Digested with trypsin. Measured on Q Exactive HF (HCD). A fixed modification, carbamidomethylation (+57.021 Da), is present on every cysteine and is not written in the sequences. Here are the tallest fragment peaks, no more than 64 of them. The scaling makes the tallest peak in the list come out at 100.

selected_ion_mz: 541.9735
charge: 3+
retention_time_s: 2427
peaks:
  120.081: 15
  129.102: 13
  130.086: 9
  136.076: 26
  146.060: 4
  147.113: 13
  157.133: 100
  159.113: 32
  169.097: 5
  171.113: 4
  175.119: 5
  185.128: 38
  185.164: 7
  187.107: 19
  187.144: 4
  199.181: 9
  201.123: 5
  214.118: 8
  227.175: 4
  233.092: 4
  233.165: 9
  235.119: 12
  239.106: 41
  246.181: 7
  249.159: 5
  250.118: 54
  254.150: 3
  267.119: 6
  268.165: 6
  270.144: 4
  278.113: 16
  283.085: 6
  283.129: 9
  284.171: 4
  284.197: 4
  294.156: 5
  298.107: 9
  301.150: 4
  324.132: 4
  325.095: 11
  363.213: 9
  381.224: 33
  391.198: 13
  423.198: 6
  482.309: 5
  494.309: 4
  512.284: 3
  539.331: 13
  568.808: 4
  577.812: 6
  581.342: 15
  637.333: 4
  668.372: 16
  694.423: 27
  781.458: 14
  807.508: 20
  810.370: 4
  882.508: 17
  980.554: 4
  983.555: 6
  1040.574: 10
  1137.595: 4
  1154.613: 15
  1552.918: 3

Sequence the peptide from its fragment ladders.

The precursor sits at m/z 541.9735 with charge 3+, so the neutral mass is 1622.899 Da.

y-ion ladder, read starting at the C-terminus, from H2O plus a proton (19.018):
y1 147.113: +128.095 = K
y2 246.181: +99.068 = V
y4 482.309: +236.128 = maybe H + V; order not shown
y5 539.331: +57.022 = G
y6 668.372: +129.041 = E
y7 781.458: +113.086 = L/I
y8 882.508: +101.050 = T
y9 983.555: +101.047 = T
y10 1040.574: +57.019 = G
y11 1154.613: +114.039 = N
Delta (MH+ - last y): 469.29 = a stretch that the mass alone does not identify

b series, reading in from the N-terminus, initial value a proton (1.007):
b2 185.128: +184.121 = maybe A + L/I; order not shown
b3 284.197: +99.069 = V

From b 284.197, y 1154.613 and the neutral mass: 186.10 = maybe S + V; order not shown

These steps get as far as {184.121}V{186.10}NGTTLEG{236.128}VK, leaving the gaps open. I and L are not distinguished.

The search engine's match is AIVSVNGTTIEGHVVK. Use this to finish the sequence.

184.121 Da is AI, whose residues add up to 184.121.
186.10 Da is SV, whose residues add up to 186.100.
236.128 Da is HV, whose residues add up to 236.127.
Peptide mass: 1622.899 Da (calculated).

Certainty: 0.99
Peak identities: [(129.102, "y1-H2O"), (130.086, "y1-NH3"), (147.113, "y1"), (157.133, "a2"), (185.128, "b2"), (246.181, "y2"), (284.197, "b3"), (294.156, "GHV internal"), (301.150, "SVN internal"), (324.132, "EGH internal"), (423.198, "EGHV internal"), (482.309, "y4"), (539.331, "y5"), (568.808, "y11-H2O^2"), (577.812, "y11^2"), (668.372, "y6"), (781.458, "y7"), (882.508, "y8"), (983.555, "y9"), (1040.574, "y10"), (1137.595, "y11-NH3"), (1154.613, "y11")]